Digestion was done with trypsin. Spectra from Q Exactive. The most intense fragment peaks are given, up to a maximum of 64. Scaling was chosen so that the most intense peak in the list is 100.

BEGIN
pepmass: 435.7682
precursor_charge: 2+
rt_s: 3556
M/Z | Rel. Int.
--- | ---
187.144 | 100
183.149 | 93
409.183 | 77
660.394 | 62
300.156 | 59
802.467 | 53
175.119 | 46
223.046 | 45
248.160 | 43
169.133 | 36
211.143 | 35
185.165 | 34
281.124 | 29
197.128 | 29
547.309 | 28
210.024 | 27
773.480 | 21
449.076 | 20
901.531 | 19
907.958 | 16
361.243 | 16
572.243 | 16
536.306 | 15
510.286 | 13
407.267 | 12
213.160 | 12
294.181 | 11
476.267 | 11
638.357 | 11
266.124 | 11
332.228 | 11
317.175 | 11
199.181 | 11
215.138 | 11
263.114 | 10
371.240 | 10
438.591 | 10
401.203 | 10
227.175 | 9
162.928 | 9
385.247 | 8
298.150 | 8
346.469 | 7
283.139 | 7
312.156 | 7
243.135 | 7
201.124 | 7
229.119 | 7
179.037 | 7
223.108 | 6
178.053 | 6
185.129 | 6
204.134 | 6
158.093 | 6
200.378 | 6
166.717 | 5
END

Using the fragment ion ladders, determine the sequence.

For the precursor at m/z 435.7682 in charge state 2+, the neutral mass is 869.522 Da.

Start at 19.018 (water plus a proton) and follow the y series from the C-terminus:
y2 248.160: +229.142 = a gap that could be K + T
y3 361.243: +113.083 = L/I
y4 476.267: +115.024 = D
y5 547.309: +71.042 = A
y6 660.394: +113.085 = L/I
y7 773.480: +113.086 = L/I
Subtracting the last y ion from MH+: 97.05 = P

From the N-terminus, the b series, with one proton (1.007) as its origin:
b2 211.143: +210.136 = a gap that could be L/I + P
b(n) 510.286: +299.143 = an open gap
From the final b ion to the whole peptide (MH+ minus water): 342.23 = an open gap

Combined: PLLADL<gap 229.142>. These steps give only the mass of each gap. L stands for leucine or isoleucine, which have the same mass.

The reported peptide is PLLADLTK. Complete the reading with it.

229.142 Da is TK, whose residues add up to 229.143.
The whole peptide comes to 869.522 Da, against 869.522 measured.

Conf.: very strong, 99%
Fragment ions:
248.160,y2
361.243,y3
476.267,y4
547.309,y5
660.394,y6
773.480,y7
211.143,b2
510.286,b5
183.149,a2
300.156,internal-LAD
401.203,internal-ADLT